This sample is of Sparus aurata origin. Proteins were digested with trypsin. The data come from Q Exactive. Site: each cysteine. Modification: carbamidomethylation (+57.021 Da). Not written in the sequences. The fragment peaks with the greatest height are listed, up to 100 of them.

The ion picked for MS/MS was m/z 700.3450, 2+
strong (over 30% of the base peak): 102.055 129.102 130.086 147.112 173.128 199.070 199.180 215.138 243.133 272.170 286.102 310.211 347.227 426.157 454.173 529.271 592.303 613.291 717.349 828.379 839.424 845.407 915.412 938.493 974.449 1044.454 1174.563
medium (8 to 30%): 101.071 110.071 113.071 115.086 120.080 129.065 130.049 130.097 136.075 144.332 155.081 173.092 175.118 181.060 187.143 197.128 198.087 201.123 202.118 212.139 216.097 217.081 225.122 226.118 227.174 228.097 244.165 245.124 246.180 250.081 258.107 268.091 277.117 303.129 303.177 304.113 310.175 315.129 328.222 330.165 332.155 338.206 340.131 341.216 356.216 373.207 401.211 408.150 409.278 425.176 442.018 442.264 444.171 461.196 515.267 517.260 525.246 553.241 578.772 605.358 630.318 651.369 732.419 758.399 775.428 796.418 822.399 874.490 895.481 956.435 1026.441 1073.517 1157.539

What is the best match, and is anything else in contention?
- ELLESQSPDEPR (confidence 0.90)

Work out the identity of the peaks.
175.118 → y1
272.170 → y2
401.211 → y3
613.291 → y5
828.379 → y7
915.412 → y8
1044.454 → y9
1157.539 → y10
243.133 → b2
356.216 → b3
1026.441 → y9-H2O
225.122 → b2-H2O
338.206 → b3-H2O
102.055 → a1
215.138 → a2
328.222 → a3
303.129 → int. SQS
330.165 → int. LES
101.071 → imm(Q)

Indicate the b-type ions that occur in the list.
b2 and b3.

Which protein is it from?
Eukaryotic translation initiation factor 4 gamma 3 (EIF4G3, A0A671YG19), residues 1365 to 1376.

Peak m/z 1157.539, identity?
m/z 1157.539 is y10: the last 10 residues (LESQSPDEPR), charge 1+.